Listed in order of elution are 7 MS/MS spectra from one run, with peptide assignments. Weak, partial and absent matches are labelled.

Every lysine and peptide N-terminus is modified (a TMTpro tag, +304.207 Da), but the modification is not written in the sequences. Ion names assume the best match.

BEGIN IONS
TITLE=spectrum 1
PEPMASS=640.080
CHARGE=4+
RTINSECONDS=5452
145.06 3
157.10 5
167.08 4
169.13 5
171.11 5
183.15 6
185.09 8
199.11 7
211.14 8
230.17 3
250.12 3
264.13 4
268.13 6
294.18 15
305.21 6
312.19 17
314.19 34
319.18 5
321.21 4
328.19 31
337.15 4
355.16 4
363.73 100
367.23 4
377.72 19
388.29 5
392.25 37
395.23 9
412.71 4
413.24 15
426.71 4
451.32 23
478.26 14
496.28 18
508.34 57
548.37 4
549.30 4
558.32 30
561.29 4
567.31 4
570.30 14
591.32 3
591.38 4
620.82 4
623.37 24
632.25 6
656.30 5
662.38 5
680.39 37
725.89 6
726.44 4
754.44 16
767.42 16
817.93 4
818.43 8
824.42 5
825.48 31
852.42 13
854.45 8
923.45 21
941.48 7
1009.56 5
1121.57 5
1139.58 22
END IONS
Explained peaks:
508.34 → y2
392.25 → b1
680.39 → y4
825.48 → b6-H3PO4
558.32 → b3-H3PO4
623.37 → y3
451.32 → y1
1139.58 → y9
923.45 → b6
496.28 → internal PSPLT
312.19 → y3(2+)
767.42 → y5
754.44 → b5-H3PO4
570.30 → y9(2+)
852.42 → b5
395.23 → internal PSPL
185.09 → internal PS
211.14 → internal PL
818.43 → y14(2+) isotope
854.45 → y6
199.11 → internal TP
941.48 → y7
305.21 → intact tag
725.89 → y12(2+)
183.15 → internal PL-CO
656.30 → b3
1121.57 → y9-H2O
662.38 → y4-H2O
157.10 → internal PS-CO
824.42 → a5
1009.56 → b8-H3PO4
171.11 → internal VA
549.30 → internal PVAPSP
817.93 → y14(2+)
167.08 → internal PS-H2O
561.29 → y9-H2O(2+)
620.82 → y10(2+)
145.06 → internal SG
Peptide: SPS(+79.97)PVAPSPLTPTSSSGDGK (0.98)

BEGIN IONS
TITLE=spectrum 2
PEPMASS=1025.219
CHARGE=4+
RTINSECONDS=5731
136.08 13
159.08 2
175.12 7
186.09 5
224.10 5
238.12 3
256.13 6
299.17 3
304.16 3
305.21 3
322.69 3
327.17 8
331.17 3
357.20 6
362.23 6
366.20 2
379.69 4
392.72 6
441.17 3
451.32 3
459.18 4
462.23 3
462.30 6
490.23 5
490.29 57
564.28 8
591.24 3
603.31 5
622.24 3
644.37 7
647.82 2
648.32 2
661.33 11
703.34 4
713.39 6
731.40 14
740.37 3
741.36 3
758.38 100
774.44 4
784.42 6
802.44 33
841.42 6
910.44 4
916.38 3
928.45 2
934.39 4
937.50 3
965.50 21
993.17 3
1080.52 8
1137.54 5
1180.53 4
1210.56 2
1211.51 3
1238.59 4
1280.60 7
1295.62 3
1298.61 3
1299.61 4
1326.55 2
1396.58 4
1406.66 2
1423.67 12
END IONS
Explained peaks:
758.38 → y6
490.29 → b2
802.44 → b6
965.50 → b7
731.40 → b5
136.08 → immonium Y
1423.67 → b12
661.33 → y5
327.17 → internal PSAA
564.28 → y4
1080.52 → b8
644.37 → b4
175.12 → y1
462.30 → a2
362.23 → b1
713.39 → b5-H2O
784.42 → b6-H2O
841.42 → y7-H3PO4
256.13 → internal PSA
603.31 → internal PSAAYL
490.23 → internal PSAAY
186.09 → internal GQ
1137.54 → b9
774.44 → a6
379.69 → y6(2+)
1238.59 → b10
1396.58 → y12
1299.61 → y12-H3PO4 isotope
741.36 → y6-NH3
304.16 → y2
331.17 → y5(2+)
591.24 → internal PGSAYD
238.12 → internal PSA-H2O
937.50 → a7
305.21 → intact tag
740.37 → y6-H2O
1295.62 → b11
1211.51 → y10
1298.61 → y12-H3PO4
299.17 → internal GAVA
928.45 → y8-H3PO4
159.08 → internal SA
Peptide: GQPGSAYDGTGQPSAAYLSM(+15.99)SQGAVANANST(+79.97)PPPYER (0.85) or GQPGSAYDGTGQPSAAYLSM(+15.99)SQGAVANANS(+79.97)TPPPYER (0.15)

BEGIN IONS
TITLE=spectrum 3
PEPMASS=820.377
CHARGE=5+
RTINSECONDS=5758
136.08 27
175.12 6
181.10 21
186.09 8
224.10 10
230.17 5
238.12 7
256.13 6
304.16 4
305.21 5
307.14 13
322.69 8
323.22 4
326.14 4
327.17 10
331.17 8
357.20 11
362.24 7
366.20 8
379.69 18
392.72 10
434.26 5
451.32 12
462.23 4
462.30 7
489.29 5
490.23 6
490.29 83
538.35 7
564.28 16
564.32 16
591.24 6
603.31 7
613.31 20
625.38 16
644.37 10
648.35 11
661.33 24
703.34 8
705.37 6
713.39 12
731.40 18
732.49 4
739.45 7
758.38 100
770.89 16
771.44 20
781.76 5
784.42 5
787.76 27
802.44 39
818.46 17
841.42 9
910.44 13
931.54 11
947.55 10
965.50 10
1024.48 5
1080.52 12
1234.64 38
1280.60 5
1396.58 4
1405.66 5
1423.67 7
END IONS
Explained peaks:
758.38 → y6
490.29 → b2
802.44 → b6
136.08 → immonium Y
661.33 → y5
731.40 → b5
379.69 → y6(2+)
564.28 → y4
1080.52 → b8
713.39 → b5-H2O
327.17 → internal PSAA
965.50 → b7
644.37 → b4
841.42 → y7-H3PO4
186.09 → internal GQ
331.17 → y5(2+)
462.30 → a2
238.12 → internal PSA-H2O
362.24 → b1
603.31 → internal PSAAYL
1423.67 → b12
591.24 → internal PGSAYD
490.23 → internal PSAAY
256.13 → internal PSA
175.12 → y1
784.42 → b6-H2O
1405.66 → b12-H2O
305.21 → intact tag
304.16 → y2
1396.58 → y12
Peptide: GQPGSAYDGTGQPSAAYLSM(+15.99)SQGAVANANST(+79.97)PPPYER (0.80) or GQPGSAYDGTGQPSAAYLSM(+15.99)SQGAVANANS(+79.97)TPPPYER (0.05)

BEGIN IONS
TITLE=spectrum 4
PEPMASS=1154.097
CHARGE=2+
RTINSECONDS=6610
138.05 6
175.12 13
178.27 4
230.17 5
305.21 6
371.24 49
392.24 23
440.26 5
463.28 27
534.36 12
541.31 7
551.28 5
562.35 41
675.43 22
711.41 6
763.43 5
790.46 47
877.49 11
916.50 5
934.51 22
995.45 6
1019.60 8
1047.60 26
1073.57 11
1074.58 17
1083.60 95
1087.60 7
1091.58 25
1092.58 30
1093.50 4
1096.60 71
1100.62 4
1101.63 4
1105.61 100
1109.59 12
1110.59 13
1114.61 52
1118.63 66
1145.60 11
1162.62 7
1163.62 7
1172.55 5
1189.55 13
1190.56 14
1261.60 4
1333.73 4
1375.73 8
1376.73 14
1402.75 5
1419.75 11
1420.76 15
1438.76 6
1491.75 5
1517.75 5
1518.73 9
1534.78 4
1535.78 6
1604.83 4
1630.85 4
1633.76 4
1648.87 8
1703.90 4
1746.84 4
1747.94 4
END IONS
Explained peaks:
1118.63 → b9
371.24 → y3
790.46 → b5
562.35 → b3
1092.58 → y11-H3PO4 isotope
463.28 → b2
1047.60 → b8
1091.58 → y11-H3PO4
392.24 → b1
934.51 → b7
675.43 → b4
1420.76 → y15-H3PO4 isotope
1190.56 → y11 isotope
175.12 → y1
1189.55 → y11
534.36 → a3
877.49 → b6
1419.75 → y15-H3PO4
1019.60 → a8
1163.62 → y12-H3PO4 isotope
1162.62 → y12-H3PO4
541.31 → y5-H3PO4
1535.78 → y16-H3PO4 isotope
305.21 → intact tag
995.45 → y9
711.41 → y7-H3PO4
916.50 → b7-H2O
551.28 → internal PPGEAV
440.26 → y4-H3PO4
1534.78 → y16-H3PO4
1101.63 → b9-H2O isotope
1100.62 → b9-H2O
Peptide: SAVLDSGLAPPGEAVTS(+79.97)PVR (0.98)

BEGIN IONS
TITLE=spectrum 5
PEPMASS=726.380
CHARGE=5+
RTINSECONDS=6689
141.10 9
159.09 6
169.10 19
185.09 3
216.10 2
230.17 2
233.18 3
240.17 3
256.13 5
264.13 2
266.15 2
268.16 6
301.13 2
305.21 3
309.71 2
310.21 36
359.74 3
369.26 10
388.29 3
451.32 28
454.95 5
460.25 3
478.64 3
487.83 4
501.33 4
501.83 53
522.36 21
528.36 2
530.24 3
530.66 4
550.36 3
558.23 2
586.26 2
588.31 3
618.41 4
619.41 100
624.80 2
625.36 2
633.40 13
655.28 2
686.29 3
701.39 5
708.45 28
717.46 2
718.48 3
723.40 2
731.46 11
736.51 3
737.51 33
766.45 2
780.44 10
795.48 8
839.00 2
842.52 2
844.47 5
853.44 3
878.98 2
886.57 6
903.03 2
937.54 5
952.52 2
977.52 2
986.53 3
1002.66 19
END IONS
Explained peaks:
619.41 → y3
501.83 → b4(2+)
310.21 → y3(2+)
737.51 → b1
451.32 → y1
522.36 → y2
169.10 → internal PA
1002.66 → b4
633.40 → b7-H3PO4(2+)
731.46 → b9-H3PO4(2+)
369.26 → b1(2+)
780.44 → b9(2+)
141.10 → internal PA-CO
795.48 → b10-H3PO4(2+)
268.16 → internal PAV
886.57 → y6
159.09 → immonium W
844.47 → b10(2+)
256.13 → internal SPA
986.53 → b13-H3PO4(2+)
305.21 → intact tag
718.48 → y4
550.36 → b5(2+)
185.09 → internal PS
686.29 → internal PPS(+79.97)PVQ
460.25 → internal PPAPP
359.74 → y4(2+)
558.23 → internal PPS(+79.97)PV
301.13 → internal NW
216.10 → internal QS
903.03 → b12-H3PO4(2+)
586.26 → internal PSTNW
266.15 → internal PPA
839.00 → b11-H3PO4(2+)
878.98 → b11-H2O(2+)
Peptide: KPPAPPS(+79.97)PVQSQS(+79.97)PSTNWSPAVPAK (0.60) or KPPAPPS(+79.97)PVQSQSPSTNWS(+79.97)PAVPAK (0.30)

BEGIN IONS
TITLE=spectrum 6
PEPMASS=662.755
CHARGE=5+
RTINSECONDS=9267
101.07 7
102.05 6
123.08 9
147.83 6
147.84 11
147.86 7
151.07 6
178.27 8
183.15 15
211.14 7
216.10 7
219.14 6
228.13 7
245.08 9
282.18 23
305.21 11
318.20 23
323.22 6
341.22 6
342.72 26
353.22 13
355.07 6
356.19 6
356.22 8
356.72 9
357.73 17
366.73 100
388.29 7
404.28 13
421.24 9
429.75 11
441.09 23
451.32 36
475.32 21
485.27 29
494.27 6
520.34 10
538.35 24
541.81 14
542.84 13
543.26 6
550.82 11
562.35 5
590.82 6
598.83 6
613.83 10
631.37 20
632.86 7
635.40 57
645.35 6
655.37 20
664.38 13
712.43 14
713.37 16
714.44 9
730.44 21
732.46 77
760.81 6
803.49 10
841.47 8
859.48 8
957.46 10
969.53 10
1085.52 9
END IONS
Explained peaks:
366.73 → y4(2+)
732.46 → y4
635.40 → y3
451.32 → y1
538.35 → y2
282.18 → internal PLA
318.20 → y3(2+)
730.44 → b5-H3PO4
475.32 → b2
631.37 → b4-H3PO4
357.73 → y4-H2O(2+)
183.15 → internal PL-CO
353.22 → internal PLAA
404.28 → b1
542.84 → y8(2+)
305.21 → intact tag
520.34 → y2-H2O
957.46 → b6
803.49 → y5
714.44 → y4-H2O
245.08 → internal ED
1085.52 → b7
859.48 → b6-H3PO4
211.14 → internal PL
101.07 → immonium Q
228.13 → internal LN
216.10 → internal SQ
341.22 → internal LNI
102.05 → immonium E
356.19 → internal QLN
562.35 → b3
Peptide: VASS(+79.97)VEQLNIIEDEVSQPLAAPPSK (0.95)

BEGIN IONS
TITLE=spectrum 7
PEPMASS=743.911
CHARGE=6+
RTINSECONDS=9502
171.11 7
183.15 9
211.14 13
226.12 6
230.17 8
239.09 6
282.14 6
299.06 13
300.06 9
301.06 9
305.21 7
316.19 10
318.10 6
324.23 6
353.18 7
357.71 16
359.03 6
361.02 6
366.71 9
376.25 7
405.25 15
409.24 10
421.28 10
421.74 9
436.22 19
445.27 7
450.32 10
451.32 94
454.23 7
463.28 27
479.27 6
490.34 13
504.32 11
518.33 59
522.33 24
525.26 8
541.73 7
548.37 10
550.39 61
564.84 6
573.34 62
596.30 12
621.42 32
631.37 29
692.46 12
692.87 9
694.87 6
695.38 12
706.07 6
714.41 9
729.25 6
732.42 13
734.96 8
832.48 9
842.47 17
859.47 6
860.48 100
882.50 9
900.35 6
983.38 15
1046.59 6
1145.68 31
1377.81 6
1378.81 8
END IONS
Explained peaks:
860.48 → b6
451.32 → y1
573.34 → y9(2+)
550.39 → y2
518.33 → internal PPPLL
621.42 → y3
1145.68 → y9
631.37 → b4
463.28 → b2
522.33 → internal PTPLL
842.47 → b6-H2O
405.25 → internal PPPL
211.14 → internal PL
732.42 → b5
692.46 → y4
409.24 → internal PTPL
421.28 → internal PPLL
183.15 → internal PL-CO
714.41 → b5-H2O
832.48 → a6
525.26 → internal PPSATA
1378.81 → b11 isotope
734.96 → y12(2+)
305.21 → intact tag
454.23 → internal PPSAT
353.18 → internal PPSA
376.25 → b1
171.11 → internal AV
445.27 → b2-H2O
282.14 → internal PPS
1377.81 → b11
324.23 → internal PLL
226.12 → internal QP
Peptide: ASPATQPPPLLPPST(+79.97)PGPDATVVGSAPTPLLPPSATAAVK at M+1 (0.35) or ASPATQPPPLLPPSTPGPDATVVGSAPT(+79.97)PLLPPSATAAVK at M+1 (0.20) or ASPATQPPPLLPPS(+79.97)TPGPDATVVGSAPTPLLPPSATAAVK at M+1 (0.15) or ASPATQPPPLLPPSTPGPDATVVGS(+79.97)APTPLLPPSATAAVK at M+1 (0.15)

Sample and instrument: Phosphoproteomics runs (pSer/pThr/pTyr) of TMT-labelled multiplexed samples, acquired in several TMT batches, each fractionated before LC-MS. TMT-labelled peptides enriched for phosphopeptides (pS/pT/pY), fractionated, analysed by LC-MS with a 180 min gradient. The sample: fraction: 1. Proteins were cut into peptides with trypsin. The fragments were produced by HCD.